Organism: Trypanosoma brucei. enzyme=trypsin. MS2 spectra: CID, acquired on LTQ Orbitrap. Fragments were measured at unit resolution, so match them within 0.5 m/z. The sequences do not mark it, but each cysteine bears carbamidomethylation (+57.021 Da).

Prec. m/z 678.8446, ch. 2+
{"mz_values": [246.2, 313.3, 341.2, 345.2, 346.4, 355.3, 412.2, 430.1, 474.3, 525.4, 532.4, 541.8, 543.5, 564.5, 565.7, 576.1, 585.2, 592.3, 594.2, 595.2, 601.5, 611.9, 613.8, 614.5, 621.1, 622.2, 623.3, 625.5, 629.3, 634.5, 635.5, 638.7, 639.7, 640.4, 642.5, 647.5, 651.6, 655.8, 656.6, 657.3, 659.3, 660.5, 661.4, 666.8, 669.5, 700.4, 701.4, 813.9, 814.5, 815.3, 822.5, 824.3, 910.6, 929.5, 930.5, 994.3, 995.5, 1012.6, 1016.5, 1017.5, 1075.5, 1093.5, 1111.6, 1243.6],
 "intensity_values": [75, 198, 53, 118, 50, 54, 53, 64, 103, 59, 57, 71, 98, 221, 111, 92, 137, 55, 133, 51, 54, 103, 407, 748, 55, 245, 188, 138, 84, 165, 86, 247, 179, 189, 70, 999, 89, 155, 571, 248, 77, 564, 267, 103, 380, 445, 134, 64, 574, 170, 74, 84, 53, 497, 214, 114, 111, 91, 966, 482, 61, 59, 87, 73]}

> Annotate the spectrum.
y2 = 246.2 | y3 = 345.2 | y4 = 474.3 | y6 = 700.4 | y7 = 814.5 | y8 = 929.5 | y9 = 1016.5 | y11^2+ = 594.2 | y12 = 1243.6 | b4 = 341.2 | b6 = 543.5 | b7 = 657.3 | b10 = 1012.6 | b11 = 1111.6 | b6-18 = 525.4 | b7-17 = 640.4 | b11-18 = 1093.5 | a4 = 313.3 | a7 = 629.3 | precursor-18^2+ = 669.5 | y6 M+1 = 701.4 | y8 M+1 = 930.5 | y9 M+1 = 1017.5

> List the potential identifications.
IGGLSDNPEEVAR - 0.99

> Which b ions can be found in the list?
b4, b6, b7, b10 and b11.

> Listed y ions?
y2, y3, y4, y6, y7, y8, y9, y11 and y12.

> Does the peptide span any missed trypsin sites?
No.

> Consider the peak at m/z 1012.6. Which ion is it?
The signal at m/z 1012.6 corresponds to b10, namely the first 10 residues (IGGLSDNPEE), charge 1+.